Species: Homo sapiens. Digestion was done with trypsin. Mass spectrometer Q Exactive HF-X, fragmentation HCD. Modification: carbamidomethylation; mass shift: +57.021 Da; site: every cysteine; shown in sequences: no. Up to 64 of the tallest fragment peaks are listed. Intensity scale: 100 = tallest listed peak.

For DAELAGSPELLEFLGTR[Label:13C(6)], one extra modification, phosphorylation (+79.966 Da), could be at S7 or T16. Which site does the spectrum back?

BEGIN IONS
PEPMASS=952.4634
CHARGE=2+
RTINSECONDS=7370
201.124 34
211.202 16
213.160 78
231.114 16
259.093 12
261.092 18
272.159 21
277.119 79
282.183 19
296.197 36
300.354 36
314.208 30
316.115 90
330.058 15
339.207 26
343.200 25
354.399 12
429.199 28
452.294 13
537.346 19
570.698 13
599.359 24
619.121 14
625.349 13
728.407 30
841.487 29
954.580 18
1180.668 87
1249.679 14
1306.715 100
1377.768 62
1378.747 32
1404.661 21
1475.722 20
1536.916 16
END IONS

The modification is located at S7, i.e. DAELAGS[Phospho]PELLEFLGTR[Label:13C(6)]. On the basis of y6 at 728.407, y7 at 841.487 and y10 at 1180.668, the site that fits is S7, not T16.

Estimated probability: 0.99
Fragment assignments:
| m/z | ion |
|---|---|
| 272.159 | internal-LGT |
| 277.119 | internal-EF |
| 282.183 | y2 |
| 316.115 | b3 |
| 339.207 | y3 |
| 429.199 | b4 |
| 452.294 | y4 |
| 599.359 | y5 |
| 625.349 | y11-H3PO4²⁺ |
| 728.407 | y6 |
| 841.487 | y7 |
| 954.580 | y8 |
| 1180.668 | y10 |
| 1249.679 | y11-H3PO4 |
| 1306.715 | y12-H3PO4 |
| 1377.768 | y13-H3PO4 |
| 1404.661 | y12 |
| 1475.722 | y13 |